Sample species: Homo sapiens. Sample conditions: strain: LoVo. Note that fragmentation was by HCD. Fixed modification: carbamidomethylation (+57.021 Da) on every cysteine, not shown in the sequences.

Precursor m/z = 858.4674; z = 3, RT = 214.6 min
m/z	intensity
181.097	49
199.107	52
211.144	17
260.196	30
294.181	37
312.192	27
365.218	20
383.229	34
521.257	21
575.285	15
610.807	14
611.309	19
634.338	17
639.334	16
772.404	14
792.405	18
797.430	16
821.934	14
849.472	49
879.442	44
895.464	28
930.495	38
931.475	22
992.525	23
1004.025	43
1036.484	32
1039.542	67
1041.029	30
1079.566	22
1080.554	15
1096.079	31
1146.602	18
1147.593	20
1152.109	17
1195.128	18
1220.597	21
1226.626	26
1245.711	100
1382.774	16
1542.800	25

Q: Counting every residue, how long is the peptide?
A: It has 23 residues.

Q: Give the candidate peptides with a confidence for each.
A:
#1 ALPTIAFAFVCHPSVLPIYSELK | firm, 99%

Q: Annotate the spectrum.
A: 181.10 = internal PT-H2O, 199.11 = internal PT, 211.14 = internal LP, 260.20 = y2, 294.18 = internal LPT-H2O, 312.19 = internal LPT, 365.22 = b4-H2O, 383.23 = b4, 639.33 = y5, 849.47 = y7, 930.50 = y16++, 1004.03 = y17++, 1039.54 = y18++, 1096.08 = y19++, 1146.60 = y20++, 1195.13 = y21++, 1245.71 = y11, 1382.77 = y12, 1542.80 = y13

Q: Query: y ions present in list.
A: y2, y5, y7, y11, y12, y13, y16, y17, y18, y19, y20 and y21.

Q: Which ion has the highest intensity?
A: The ion y11 gives the peak at m/z 1245.711; it corresponds to the last 11 residues (PSVLPIYSELK), charge 1+.